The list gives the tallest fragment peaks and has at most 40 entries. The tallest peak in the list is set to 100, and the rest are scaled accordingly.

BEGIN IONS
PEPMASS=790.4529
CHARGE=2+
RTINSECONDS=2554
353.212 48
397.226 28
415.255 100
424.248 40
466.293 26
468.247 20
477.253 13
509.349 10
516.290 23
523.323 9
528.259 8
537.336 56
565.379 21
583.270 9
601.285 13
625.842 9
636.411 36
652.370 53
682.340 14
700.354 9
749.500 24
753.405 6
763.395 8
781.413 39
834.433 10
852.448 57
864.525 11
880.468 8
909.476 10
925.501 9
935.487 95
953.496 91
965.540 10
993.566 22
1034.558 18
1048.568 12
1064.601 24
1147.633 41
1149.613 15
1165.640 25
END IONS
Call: VLPGVVALDEATPVTV
Reliability: high
Formula: C72H122N16O23; Explained intensity: 28%; Bonds covered: 7 of 15; Observed mass: 1578.891 Da; Order not fixed by the main ion series: V1-V6, P13-V16
Peak labels: 415.255 y4 | 565.379 b6 | 636.411 b7 | 749.500 b8 | 864.525 b9 | 993.566 b10 | 1064.601 b11 | 1147.633 b12-H2O | 1165.640 b12

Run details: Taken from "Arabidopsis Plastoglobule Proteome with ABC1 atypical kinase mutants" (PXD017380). Source species: Arabidopsis thaliana. Recorded for this sample: strain: Col-0; time: 2.5 weeks growth; medium: soil, 16 hour photoperiod. Protease used: trypsin. Spectrometer: Q Exactive.